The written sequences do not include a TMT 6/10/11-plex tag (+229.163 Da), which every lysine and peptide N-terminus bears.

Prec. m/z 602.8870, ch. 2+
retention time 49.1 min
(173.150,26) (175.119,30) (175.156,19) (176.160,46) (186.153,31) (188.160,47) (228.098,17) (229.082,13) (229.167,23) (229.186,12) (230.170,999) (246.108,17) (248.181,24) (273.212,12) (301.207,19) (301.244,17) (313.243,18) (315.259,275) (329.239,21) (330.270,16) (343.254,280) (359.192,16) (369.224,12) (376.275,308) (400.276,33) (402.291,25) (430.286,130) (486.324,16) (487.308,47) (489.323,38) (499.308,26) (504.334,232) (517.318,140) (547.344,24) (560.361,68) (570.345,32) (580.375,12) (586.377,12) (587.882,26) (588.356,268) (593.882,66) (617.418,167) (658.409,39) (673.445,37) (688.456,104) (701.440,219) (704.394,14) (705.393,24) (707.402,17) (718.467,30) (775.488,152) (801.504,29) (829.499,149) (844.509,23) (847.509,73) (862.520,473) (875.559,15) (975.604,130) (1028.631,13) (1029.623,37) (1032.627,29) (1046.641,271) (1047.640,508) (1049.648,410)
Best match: ISSALQK
How sure: 80%
Could also be: ISSAIQK, probability 20%
Mass alone cannot separate the I and L versions.
Neutral mass: 1203.759 Da
Interpreted peaks (best match): 376.275 = y(1)+; 504.334 = y(2)+; 617.418 = y(3)+; 688.456 = y(4)+; 775.488 = y(5)+; 862.520 = y(6)+; 343.254 = b(1)+; 430.286 = b(2)+; 517.318 = b(3)+; 588.356 = b(4)+; 701.440 = b(5)+; 829.499 = b(6)+; 486.324 = y(2)-H2O+; 487.308 = y(2)-NH3+; 844.509 = y(6)-H2O+; 499.308 = b(3)-H2O+; 570.345 = b(4)-H2O+; 315.259 = a(1)+; 402.291 = a(2)+; 489.323 = a(3)+; 560.361 = a(4)+; 673.445 = a(5)+; 801.504 = a(6)+; 593.882 = p-H2O++; 228.098 = int(SSA-H2O); 246.108 = int(SSA); 359.192 = int(SSAL); 230.170 = whole tag

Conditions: The sample is from Drosophila melanogaster. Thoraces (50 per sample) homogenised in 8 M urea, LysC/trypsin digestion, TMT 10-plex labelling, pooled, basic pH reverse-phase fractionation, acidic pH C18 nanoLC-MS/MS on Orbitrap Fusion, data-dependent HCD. Sample conditions: run type: fraction series; strain: w1118; material: thorax (skeletal muscle), male; mixed conditions: age 1 week and 8 weeks; fraction: 6. Proteins were subjected to digestion with trypsin. Mass spectrometer Orbitrap Fusion, fragmentation HCD.